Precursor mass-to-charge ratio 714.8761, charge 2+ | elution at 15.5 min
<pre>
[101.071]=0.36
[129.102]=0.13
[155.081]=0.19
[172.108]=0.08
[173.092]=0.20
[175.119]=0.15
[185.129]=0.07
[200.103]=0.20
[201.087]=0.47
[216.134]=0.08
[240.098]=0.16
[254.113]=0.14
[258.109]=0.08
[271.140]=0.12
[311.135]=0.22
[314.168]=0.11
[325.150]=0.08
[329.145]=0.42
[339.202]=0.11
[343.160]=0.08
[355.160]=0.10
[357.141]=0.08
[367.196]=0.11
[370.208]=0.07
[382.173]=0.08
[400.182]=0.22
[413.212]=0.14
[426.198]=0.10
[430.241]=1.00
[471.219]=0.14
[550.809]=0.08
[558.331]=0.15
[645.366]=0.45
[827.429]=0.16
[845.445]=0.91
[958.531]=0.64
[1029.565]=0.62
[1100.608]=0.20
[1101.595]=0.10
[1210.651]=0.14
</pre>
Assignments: immonium Q = 101.071, internal PG = 155.081, internal QA-CO = 172.108, a2 = 173.092, y1 = 175.119, internal AL = 185.129, internal QA = 200.103, b2 = 201.087, internal SK = 216.134, internal EQ-H2O = 240.098, internal EQ = 258.109, internal QAA = 271.140, b3-H2O = 311.135, internal ALE = 314.168, b3 = 329.145, internal SKPG = 370.208, b4-H2O = 382.173, b4 = 400.182, y4-NH3 = 413.212, y4 = 430.241, b5 = 471.219, y11 2+ = 550.809, y5 = 558.331, y6 = 645.366, y8-H2O = 827.429, y8 = 845.445, y9 = 958.531, y10 = 1029.565, y11 = 1100.608, y12-H2O = 1210.651
Assignment: AEQAALEASKPGTR
Posterior probability: 99%
Calculated mass: 1427.7369 Da; Share of listed intensity explained: 88%; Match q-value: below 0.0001; Protein: Xaa-Pro dipeptidase (BG04_832, A0A0B6AGJ7); Protein positions: 259-272; Species: Priestia megaterium; Measured neutral mass: 1427.738 Da; Order not fixed by the main ion series: A1-E2, E7-A8, P11-T13

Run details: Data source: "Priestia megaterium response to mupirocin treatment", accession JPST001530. Organism: Priestia megaterium NBRC 15308 = ATCC 14581. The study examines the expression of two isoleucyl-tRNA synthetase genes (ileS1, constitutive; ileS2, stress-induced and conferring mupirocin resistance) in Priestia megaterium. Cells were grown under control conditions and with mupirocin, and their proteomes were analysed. Conditions of this sample: strain: NBRC 15308 (ATCC 14581). Cleaved with trypsin. Measurements were performed with Q Exactive as the instrument.